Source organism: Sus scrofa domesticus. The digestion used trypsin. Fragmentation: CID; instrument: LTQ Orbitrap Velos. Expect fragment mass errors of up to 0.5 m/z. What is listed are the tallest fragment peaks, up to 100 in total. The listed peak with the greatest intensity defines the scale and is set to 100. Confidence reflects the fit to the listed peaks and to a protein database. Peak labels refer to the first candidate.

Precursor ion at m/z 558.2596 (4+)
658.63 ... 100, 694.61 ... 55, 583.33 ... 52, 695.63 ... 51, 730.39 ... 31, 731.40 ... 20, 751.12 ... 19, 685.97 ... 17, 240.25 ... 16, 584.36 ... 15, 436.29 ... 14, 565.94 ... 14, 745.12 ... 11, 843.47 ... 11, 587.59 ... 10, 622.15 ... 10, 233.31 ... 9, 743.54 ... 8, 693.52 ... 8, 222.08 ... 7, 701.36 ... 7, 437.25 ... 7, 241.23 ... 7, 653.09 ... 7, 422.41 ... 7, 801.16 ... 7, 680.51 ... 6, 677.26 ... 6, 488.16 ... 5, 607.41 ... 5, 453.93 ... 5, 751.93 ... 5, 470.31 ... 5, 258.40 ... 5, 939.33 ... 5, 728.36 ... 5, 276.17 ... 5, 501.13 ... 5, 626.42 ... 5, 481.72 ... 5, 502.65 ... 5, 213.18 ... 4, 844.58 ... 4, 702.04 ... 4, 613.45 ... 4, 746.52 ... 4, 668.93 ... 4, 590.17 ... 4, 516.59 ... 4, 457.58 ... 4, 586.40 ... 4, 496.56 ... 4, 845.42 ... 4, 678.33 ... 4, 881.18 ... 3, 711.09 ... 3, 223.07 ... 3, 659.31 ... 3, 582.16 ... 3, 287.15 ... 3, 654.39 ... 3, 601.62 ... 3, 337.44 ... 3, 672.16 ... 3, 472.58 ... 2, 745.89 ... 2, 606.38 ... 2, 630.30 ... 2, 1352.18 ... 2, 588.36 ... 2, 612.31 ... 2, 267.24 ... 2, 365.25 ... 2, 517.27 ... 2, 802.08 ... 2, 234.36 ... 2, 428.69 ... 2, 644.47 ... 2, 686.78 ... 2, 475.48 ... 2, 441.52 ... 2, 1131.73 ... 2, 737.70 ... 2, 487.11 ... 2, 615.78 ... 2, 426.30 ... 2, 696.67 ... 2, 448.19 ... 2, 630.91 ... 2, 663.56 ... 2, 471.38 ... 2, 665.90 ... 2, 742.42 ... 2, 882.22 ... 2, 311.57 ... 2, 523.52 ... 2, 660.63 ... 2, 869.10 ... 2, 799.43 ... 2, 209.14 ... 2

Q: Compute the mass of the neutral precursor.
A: 2229.009 Da = 4 × (m/z − 1.00728).

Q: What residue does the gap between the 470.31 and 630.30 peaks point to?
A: The difference is 159.99, which corresponds to cysteine (C) with carbamidomethylation, residue mass 160.03.

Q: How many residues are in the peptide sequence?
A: It contains 17 residues.

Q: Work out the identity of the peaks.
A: y15+++ at 658.63, b11++ at 694.61, y4+ at 583.33, y5+ at 730.39, b12++ at 751.12, b2-H2O+ at 240.25, y4+ isotope at 584.36, y3+ at 436.29, y6+ at 843.47, y13+++ at 587.59, y11++ at 743.54, b4+ at 470.31, y2+ at 276.17, y6+ isotope at 844.58, b5+ at 630.30, b4+ isotope at 471.38

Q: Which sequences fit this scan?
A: KEPDC[+57.0215]DVYRSHLFFC[+57.0215]TR
Confidence: 0.99

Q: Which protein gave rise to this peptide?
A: Sperm-associated acrosin inhibitor (P26461), residues 34 to 50 (not unique: other genes encoding it, 22).

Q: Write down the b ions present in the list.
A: b4, b5, b11 and b12.

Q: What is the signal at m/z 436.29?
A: Peak m/z 436.29 -> y3+: the last 3 residues (CTR), charge 1+.

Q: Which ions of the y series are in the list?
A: y2, y3, y4, y5, y6, y11, y13 and y15.